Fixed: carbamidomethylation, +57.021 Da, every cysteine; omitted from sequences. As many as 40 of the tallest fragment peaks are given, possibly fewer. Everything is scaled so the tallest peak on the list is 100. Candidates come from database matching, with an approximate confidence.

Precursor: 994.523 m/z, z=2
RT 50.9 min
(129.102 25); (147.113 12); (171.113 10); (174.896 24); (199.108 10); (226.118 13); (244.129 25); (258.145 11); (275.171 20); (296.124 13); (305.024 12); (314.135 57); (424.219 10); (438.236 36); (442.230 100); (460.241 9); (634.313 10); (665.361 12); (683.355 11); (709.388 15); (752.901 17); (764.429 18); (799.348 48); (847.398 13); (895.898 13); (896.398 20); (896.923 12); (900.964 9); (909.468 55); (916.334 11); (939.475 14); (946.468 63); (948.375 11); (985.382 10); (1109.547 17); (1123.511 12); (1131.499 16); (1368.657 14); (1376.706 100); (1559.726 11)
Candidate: GLPTDKPAVTEDVNIYQK
Match confidence: secure
Also possible: none in contention
Modified residues: none | Elemental formula: C88H142N22O30 | Matched intensity: 56% | Protein's organism: Homo sapiens | Measured neutral mass: 1987.031 Da
Annotation:
(129.102 25) (y1-18); (147.113 12) (y1); (171.113 10) (b2); (174.896 24) (unassigned); (199.108 10) (unassigned); (226.118 13) (unassigned); (244.129 25) (unassigned); (258.145 11) (y2-17); (275.171 20) (y2); (296.124 13) (internal-PTD-18); (305.024 12) (unassigned); (314.135 57) (internal-PTD); (424.219 10) (unassigned); (438.236 36) (y3); (442.230 100) (internal-PTDK); (460.241 9) (unassigned); (634.313 10) (unassigned); (665.361 12) (y5); (683.355 11) (unassigned); (709.388 15) (b7); (752.901 17) (y13(2+)); (764.429 18) (y6); (799.348 48) (unassigned); (847.398 13) (unassigned); (895.898 13) (unassigned); (896.398 20) (unassigned); (896.923 12) (unassigned); (900.964 9) (unassigned); (909.468 55) (y16(2+)); (916.334 11) (unassigned); (939.475 14) (unassigned); (946.468 63) (unassigned); (948.375 11) (unassigned); (985.382 10) (unassigned); (1109.547 17) (y9); (1123.511 12) (unassigned); (1131.499 16) (unassigned); (1368.657 14) (unassigned); (1376.706 100) (y12); (1559.726 11) (unassigned)

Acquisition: Organism(s): Homo sapiens. Experimental condition: material: bladder tissue; method: LC-MS/MS, Q Exactive HF. These are HCD spectra.